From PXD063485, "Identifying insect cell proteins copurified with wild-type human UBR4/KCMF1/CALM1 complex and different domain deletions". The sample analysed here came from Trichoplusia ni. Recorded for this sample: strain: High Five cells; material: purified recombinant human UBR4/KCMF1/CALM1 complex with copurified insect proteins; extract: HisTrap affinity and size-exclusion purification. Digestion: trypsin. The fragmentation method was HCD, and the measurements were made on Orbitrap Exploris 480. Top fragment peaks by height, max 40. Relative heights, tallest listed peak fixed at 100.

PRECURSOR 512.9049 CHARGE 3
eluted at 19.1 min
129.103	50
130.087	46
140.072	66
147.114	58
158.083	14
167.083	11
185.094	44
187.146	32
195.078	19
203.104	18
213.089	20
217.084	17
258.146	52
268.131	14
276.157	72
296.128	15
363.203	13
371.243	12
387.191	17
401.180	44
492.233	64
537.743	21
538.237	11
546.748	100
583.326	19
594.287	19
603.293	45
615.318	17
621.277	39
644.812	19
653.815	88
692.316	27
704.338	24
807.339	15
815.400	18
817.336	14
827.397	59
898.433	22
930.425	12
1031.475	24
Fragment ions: 129.103 (y1-H2O), 130.087 (y1-NH3), 147.114 (y1), 203.104 (y3²⁺), 213.089 (b2-H2O), 217.084 (internal ES), 258.146 (y2-H2O), 276.157 (y2), 371.243 (internal TIR), 387.191 (y3-H2O), 401.180 (internal RED), 492.233 (y4), 537.743 (y9-H2O²⁺), 538.237 (y9-NH3²⁺), 546.748 (y9²⁺), 583.326 (b5-H2O), 594.287 (y10-H2O²⁺), 603.293 (y10²⁺), 621.277 (y5), 644.812 (y11-H2O²⁺), 653.815 (y11²⁺), 692.316 (y6), 704.338 (y12²⁺), 807.339 (y7), 827.397 (b7-H2O), 898.433 (b8-H2O)
Candidate peptides:
1. ETTIREDAESEEK, probability 99%
Modified residues: none | Theoretical neutral mass: 1535.6951 Da | Precursor mass error: -1.5 ppm | Stretches of unproven order: R5-E6